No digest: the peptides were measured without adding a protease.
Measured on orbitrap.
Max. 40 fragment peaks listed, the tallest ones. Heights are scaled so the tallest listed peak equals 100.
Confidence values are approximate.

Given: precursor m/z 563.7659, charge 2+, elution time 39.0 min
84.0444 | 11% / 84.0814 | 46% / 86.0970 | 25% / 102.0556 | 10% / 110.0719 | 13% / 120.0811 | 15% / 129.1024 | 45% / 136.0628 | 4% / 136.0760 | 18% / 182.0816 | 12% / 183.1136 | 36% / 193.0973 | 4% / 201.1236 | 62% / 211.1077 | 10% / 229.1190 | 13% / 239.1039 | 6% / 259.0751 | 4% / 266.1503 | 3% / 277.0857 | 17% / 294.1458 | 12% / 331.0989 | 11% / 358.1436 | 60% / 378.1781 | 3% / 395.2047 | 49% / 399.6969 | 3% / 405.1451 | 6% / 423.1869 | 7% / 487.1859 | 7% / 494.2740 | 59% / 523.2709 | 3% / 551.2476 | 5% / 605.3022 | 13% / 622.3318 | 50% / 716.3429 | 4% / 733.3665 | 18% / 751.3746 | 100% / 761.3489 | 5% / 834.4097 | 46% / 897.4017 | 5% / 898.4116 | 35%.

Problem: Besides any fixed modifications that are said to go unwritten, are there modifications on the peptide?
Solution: Yes. To be listed: oxidation on M3.

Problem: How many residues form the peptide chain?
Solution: Its length is 9 residues.

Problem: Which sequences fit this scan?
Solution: EVM[Oxidation]EQVRGY (prob. 99%)

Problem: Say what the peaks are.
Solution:
y1	182.08
y2	239.10
y3	395.20
y4	494.27
y5	622.33
y6	751.37
y7	898.41
b2	229.12
y3-NH3	378.18
y5-NH3	605.30
y6-H2O	733.37
y7-CH4SO	834.41
b2-H2O	211.11
b3-H2O	358.14
b4-H2O	487.19
a1	102.06
a2	201.12
int(M[Oxidation]E-H2O)	259.08
int(M[Oxidation]E)	277.09
int(M[Oxidation]EQ)	405.15
E-H2O immonium	84.04
Y immonium	136.08

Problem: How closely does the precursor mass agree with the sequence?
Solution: By calculation the m/z is 563.7635, which means an error of +4.2 ppm.

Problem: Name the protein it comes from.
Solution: Serine/threonine-protein kinase OSR1 (OXSR1, O95747), residues 196 to 204 (shared; other genes: 1).

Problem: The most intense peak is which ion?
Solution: The signal at m/z 751.3746 is annotated y6: the last 6 residues (EQVRGY), charge 1+.